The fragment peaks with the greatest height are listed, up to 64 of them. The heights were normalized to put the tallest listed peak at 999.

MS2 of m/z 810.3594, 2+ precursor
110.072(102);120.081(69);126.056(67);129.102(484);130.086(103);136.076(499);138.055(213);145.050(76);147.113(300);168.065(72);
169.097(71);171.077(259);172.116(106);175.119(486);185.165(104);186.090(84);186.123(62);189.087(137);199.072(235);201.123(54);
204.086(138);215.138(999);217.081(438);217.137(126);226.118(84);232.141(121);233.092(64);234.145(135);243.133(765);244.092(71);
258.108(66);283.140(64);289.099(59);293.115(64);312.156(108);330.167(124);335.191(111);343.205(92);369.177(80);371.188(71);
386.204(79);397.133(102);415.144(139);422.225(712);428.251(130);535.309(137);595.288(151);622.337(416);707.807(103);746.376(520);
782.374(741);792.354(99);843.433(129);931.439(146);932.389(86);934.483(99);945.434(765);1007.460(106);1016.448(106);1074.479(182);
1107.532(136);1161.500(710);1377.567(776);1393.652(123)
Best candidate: LESESEYC(cam)SISTSK - 99%
Mods: carbamidomethylation on C8
Chemical formula: C66H106N16O29S
Theoretical neutral mass: 1618.7032 Da
Share of listed intensity explained: 66%
Backbone bonds with an ion: 12 of 13
Protein match: Myoneurin (LOC725494, A0A7M7G830)
Protein positions: 579-592
Neutral mass: 1618.704 Da
Assignments:
110.072(102) = unassigned;120.081(69) = unassigned;126.056(67) = unassigned;129.102(484) = y1-H2O;130.086(103) = y1-NH3;136.076(499) = immonium Y;138.055(213) = unassigned;145.050(76) = unassigned;147.113(300) = y1;168.065(72) = unassigned;
169.097(71) = unassigned;171.077(259) = int. ST-H2O;172.116(106) = unassigned;175.119(486) = unassigned;185.165(104) = unassigned;186.090(84) = unassigned;186.123(62) = unassigned;189.087(137) = int. ST;199.072(235) = int. ES-H2O;201.123(54) = int. SI;
204.086(138) = unassigned;215.138(999) = a2;217.081(438) = int. ES;217.137(126) = unassigned;226.118(84) = unassigned;232.141(121) = unassigned;233.092(64) = unassigned;234.145(135) = y2;243.133(765) = b2;244.092(71) = unassigned;
258.108(66) = unassigned;283.140(64) = unassigned;289.099(59) = unassigned;293.115(64) = int. EY;312.156(108) = b3-H2O;330.167(124) = b3;335.191(111) = y3;343.205(92) = unassigned;369.177(80) = unassigned;371.188(71) = unassigned;
386.204(79) = unassigned;397.133(102) = unassigned;415.144(139) = unassigned;422.225(712) = y4;428.251(130) = unassigned;535.309(137) = y5;595.288(151) = unassigned;622.337(416) = y6;707.807(103) = unassigned;746.376(520) = unassigned;
782.374(741) = y7;792.354(99) = unassigned;843.433(129) = unassigned;931.439(146) = unassigned;932.389(86) = unassigned;934.483(99) = unassigned;945.434(765) = y8;1007.460(106) = unassigned;1016.448(106) = unassigned;1074.479(182) = y9;
1107.532(136) = unassigned;1161.500(710) = y10;1377.567(776) = y12;1393.652(123) = unassigned

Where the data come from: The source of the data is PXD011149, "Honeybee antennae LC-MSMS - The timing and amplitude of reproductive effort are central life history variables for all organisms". The sample comes from Apis mellifera. Protease used: trypsin. Acquisition instrument: Q Exactive.